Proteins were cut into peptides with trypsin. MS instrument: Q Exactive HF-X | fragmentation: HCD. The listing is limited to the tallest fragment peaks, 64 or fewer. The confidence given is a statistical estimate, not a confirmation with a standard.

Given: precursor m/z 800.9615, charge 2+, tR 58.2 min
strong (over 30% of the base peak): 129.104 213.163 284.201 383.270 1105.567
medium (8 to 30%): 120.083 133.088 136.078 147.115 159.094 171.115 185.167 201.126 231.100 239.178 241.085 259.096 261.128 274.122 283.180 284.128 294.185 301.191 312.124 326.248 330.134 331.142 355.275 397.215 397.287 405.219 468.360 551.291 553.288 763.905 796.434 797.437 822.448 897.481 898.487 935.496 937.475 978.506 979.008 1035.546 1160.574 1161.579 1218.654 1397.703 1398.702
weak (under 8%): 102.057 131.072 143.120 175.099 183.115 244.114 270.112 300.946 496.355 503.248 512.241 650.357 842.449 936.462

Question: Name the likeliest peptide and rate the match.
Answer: GILVLPADATVGEAFK
Estimated probability: 99%
Other possibilities: none found

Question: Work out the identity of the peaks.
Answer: {"Imm-E": 102.057, "Imm-F": 120.083, "y1-H2O": 129.104, "a2": 143.120, "y1": 147.115, "b2": 171.115, "internal PAD": 284.128, "b3": 284.201, "y2": 294.185, "internal ILV": 326.248, "a4": 355.275, "b4": 383.270, "internal LPAD": 397.215, "a5": 468.360, "b5": 496.355, "y5": 551.291, "y11++": 553.288, "y6": 650.357, "y8": 822.448, "y9": 937.475, "y11": 1105.567, "y12": 1218.654}

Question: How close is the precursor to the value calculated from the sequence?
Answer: Theoretical m/z = 800.9509, thus error = +13.3 ppm.

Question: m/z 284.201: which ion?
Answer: The signal at m/z 284.201 is annotated b3: the first 3 residues (GIL), charge 1+.

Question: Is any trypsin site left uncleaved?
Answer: The peptide contains none.